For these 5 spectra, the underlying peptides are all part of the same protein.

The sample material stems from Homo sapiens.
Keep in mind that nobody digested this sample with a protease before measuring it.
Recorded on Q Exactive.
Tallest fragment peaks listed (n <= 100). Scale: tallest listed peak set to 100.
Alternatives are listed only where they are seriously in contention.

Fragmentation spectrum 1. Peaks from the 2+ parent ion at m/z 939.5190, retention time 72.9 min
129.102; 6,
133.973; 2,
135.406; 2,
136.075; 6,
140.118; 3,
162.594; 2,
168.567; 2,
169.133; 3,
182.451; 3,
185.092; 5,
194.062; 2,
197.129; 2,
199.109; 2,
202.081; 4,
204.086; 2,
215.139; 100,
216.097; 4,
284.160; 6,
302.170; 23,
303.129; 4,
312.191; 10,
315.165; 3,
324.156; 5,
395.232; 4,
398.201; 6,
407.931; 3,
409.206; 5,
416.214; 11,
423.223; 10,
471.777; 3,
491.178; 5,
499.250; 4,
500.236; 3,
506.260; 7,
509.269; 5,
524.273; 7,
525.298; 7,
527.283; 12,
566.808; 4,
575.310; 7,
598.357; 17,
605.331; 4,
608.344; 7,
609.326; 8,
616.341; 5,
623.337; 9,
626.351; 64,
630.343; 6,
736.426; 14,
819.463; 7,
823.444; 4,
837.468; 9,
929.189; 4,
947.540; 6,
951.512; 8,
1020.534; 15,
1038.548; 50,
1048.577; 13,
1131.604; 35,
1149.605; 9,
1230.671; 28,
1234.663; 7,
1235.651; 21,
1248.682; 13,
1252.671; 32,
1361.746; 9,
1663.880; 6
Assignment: TPITNVPPEVTVLTNSPV, 99%
Peak labels: 185.09 is internal-SP | 197.13 is y2-H2O+ | 199.11 is b2+ | 202.08 is internal-NS | 215.14 is y2+ | 216.10 is internal-TN | 284.16 is y3-H2O+ | 302.17 is y3+ | 303.13 is internal-TNS | 312.19 is b3+ | 315.17 is internal-TNV | 324.16 is internal-PPE | 395.23 is b4-H2O+ | 398.20 is y4-H2O+ | 416.21 is y4+ | 423.22 is internal-VPPE | 499.25 is y5-H2O+ | 500.24 is y5-NH3+ | 509.27 is b5-H2O+ | 524.27 is internal-PPEVT | 525.30 is internal-PITNV | 527.28 is b5+ | 598.36 is a6+ | 608.34 is b6-H2O+ | 609.33 is b6-NH3+ | 623.34 is internal-PPEVTV | 626.35 is b6+ | 630.34 is y6+ | 1048.58 is b10+ | 1131.60 is b11-H2O+ | 1149.61 is b11+ | 1230.67 is b12-H2O+ | 1234.66 is y12-H2O+ | 1235.65 is y12-NH3+ | 1248.68 is b12+ | 1252.67 is y12+ | 1361.75 is b13+ | 1663.88 is b16+

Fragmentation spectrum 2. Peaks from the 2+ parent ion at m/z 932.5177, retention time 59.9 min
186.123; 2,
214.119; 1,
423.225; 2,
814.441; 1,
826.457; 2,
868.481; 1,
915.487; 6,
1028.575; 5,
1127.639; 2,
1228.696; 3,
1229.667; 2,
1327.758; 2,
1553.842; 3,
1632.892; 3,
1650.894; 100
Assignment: NVPPEVTVLTNSPVELR, 99%
Peak labels: 186.12 is a2+ | 214.12 is b2+ | 423.23 is internal-VPPE | 814.44 is y7+ | 915.49 is y8+ | 1028.58 is y9+ | 1127.64 is y10+ | 1228.70 is y11+ | 1327.76 is y12+ | 1553.84 is y14+ | 1632.89 is y15-H2O+ | 1650.89 is y15+

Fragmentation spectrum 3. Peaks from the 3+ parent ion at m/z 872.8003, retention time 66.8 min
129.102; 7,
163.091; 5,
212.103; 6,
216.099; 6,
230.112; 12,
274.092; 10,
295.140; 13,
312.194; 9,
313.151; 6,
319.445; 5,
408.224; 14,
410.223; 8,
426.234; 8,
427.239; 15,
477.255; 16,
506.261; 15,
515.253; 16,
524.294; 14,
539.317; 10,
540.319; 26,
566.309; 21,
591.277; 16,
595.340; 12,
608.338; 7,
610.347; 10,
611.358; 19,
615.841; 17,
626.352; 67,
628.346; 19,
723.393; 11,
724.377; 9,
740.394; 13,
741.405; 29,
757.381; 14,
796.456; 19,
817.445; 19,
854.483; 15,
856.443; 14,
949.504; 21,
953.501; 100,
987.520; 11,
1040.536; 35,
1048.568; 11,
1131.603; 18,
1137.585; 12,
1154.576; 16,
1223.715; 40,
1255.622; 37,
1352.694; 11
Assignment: TPITNVPPEVTVLTNSPVELREPN, 99%
Peak labels: 212.10 is y2-H2O+ | 216.10 is internal-TN | 230.11 is y2+ | 312.19 is b3+ | 408.22 is internal-NVPP | 426.23 is internal-PITN | 477.26 is y8++ | 515.25 is y4+ | 608.34 is b6-H2O+ | 626.35 is b6+ | 628.35 is y5+ | 723.39 is b7+ | 757.38 is y6+ | 856.44 is y7+ | 949.50 is b9+ | 953.50 is y8+ | 987.52 is y18-NH3++ | 1040.54 is y9+ | 1048.57 is b10+ | 1131.60 is b11-H2O+ | 1154.58 is y10+ | 1255.62 is y11+

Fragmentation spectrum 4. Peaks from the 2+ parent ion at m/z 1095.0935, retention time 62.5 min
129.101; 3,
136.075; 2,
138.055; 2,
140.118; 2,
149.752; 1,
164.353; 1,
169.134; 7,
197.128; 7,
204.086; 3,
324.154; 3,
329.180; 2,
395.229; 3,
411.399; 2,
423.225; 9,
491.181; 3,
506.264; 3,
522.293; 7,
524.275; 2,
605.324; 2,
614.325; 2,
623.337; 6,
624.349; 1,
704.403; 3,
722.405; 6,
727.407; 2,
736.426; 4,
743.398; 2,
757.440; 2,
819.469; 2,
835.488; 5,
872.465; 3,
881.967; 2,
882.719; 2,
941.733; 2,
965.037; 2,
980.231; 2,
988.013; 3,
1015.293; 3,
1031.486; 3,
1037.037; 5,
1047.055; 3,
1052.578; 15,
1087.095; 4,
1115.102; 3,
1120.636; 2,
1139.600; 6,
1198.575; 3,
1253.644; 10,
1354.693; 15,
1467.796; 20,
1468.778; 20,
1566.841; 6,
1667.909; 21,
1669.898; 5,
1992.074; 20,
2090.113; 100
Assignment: VPPEVTVLTNSPVELREPNV, 99%
Peak labels: 169.13 is a2+ | 197.13 is b2+ | 324.15 is internal-PPE | 329.18 is y3+ | 395.23 is a4+ | 423.23 is b4+ | 522.29 is b5+ | 605.32 is b6-H2O+ | 614.33 is y5+ | 623.34 is b6+ | 704.40 is b7-H2O+ | 722.41 is b7+ | 727.41 is y6+ | 835.49 is b8+ | 988.01 is y18-H2O++ | 1037.04 is y19-NH3++ | 1052.58 is y9+ | 1139.60 is y10+ | 1253.64 is y11+ | 1354.69 is y12+ | 1467.80 is y13+ | 1566.84 is y14+ | 1667.91 is y15+ | 2090.11 is y19+

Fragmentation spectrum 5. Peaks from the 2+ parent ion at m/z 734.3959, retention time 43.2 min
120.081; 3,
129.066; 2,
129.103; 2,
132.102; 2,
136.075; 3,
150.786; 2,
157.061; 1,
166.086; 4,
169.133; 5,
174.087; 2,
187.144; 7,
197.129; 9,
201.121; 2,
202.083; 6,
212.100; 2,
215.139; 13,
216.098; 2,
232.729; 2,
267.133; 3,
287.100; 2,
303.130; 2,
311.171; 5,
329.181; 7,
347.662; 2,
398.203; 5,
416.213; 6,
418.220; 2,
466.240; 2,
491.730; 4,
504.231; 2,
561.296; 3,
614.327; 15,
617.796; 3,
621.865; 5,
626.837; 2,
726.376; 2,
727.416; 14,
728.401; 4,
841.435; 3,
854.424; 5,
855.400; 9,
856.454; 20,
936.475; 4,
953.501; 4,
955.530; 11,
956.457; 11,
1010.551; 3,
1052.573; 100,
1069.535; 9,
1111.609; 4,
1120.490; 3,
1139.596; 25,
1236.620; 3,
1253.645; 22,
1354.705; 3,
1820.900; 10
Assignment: LTNSPVELREPNV, 99%
Peak labels: 174.09 is internal-NS-CO | 187.14 is a2+ | 197.13 is b2-H2O+ | 202.08 is internal-NS | 215.14 is b2+ | 216.10 is internal-TN | 303.13 is internal-TNS | 311.17 is b3-H2O+ | 329.18 is b3+ | 398.20 is b4-H2O+ | 416.21 is b4+ | 561.30 is b10-H2O++ | 614.33 is y5+ | 727.42 is y6+ | 856.45 is y7+ | 955.53 is y8+ | 1010.55 is b9+ | 1052.57 is y9+ | 1111.61 is a10+ | 1139.60 is b10+ | 1236.62 is y11-NH3+ | 1253.65 is y11+ | 1354.71 is y12+

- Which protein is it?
  HLA class II histocompatibility antigen, DR alpha chain (HLA-DRA, P01903).

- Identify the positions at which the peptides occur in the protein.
  TPITNVPPEVTVLTNSPV (105-122), TPITNVPPEVTVLTNSPVELREPN (105-128), NVPPEVTVLTNSPVELR (109-125), VPPEVTVLTNSPVELREPNV (110-129), LTNSPVELREPNV (117-129).

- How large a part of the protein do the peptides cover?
  Of 254 residues, they cover 25 (10%).